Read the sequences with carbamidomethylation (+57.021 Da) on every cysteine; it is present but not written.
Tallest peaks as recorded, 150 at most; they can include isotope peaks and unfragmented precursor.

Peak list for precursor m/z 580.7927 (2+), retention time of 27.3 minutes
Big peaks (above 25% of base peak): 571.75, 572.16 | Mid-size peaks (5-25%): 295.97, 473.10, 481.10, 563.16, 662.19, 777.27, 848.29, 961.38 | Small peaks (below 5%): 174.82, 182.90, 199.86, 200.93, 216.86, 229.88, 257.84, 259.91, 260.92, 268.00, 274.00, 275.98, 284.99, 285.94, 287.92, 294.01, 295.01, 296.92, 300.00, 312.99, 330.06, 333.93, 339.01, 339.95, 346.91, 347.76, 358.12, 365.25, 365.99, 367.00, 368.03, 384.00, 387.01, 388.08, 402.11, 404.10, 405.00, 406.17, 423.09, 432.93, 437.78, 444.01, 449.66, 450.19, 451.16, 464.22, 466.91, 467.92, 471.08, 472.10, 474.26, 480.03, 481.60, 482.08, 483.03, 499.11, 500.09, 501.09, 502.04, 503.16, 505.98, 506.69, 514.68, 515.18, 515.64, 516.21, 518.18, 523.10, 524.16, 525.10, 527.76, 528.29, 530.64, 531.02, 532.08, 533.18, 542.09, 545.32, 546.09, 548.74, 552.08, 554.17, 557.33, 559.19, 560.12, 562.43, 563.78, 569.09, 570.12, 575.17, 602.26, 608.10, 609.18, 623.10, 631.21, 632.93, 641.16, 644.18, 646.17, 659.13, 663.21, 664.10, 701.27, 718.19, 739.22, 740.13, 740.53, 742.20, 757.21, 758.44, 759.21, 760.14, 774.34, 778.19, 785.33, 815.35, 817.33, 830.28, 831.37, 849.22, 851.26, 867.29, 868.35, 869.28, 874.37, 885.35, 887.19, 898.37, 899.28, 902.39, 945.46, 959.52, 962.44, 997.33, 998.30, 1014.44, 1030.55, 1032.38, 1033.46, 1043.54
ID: QALADSGLEEK
How sure: toss-up
Other contenders: QAIADSGLEEK - toss-up
Marked peaks for the first candidate:
- y2, 275.98
- b3-NH3, 295.97
- b4-NH3, 367.00
- b4-NH3 isotope, 368.03
- y3-H2O, 387.01
- y3-H2O isotope, 388.08
- y3, 405.00
- y3 isotope, 406.17
- b6-NH3, 569.09
- b6-NH3 isotope, 570.12
- prec-H2O++, 571.75
- y6, 662.19
- y6 isotope, 663.21
- b8-NH3, 739.22
- b8-NH3 isotope, 740.13
- y7, 777.27
- y7 isotope, 778.19
- y8, 848.29
- y8 isotope, 849.22
- y9, 961.38
- y9 isotope, 962.44

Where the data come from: Species of origin: Rhizobium cf. leguminosarum. Recorded for this sample: material: whole cell lysate; treatment: sulfoquinovose. The peptides come from proteins digested with trypsin. Instrument = LTQ Orbitrap Elite; fragmentation = CID. The fragment scans are low resolution (about ±0.5 m/z).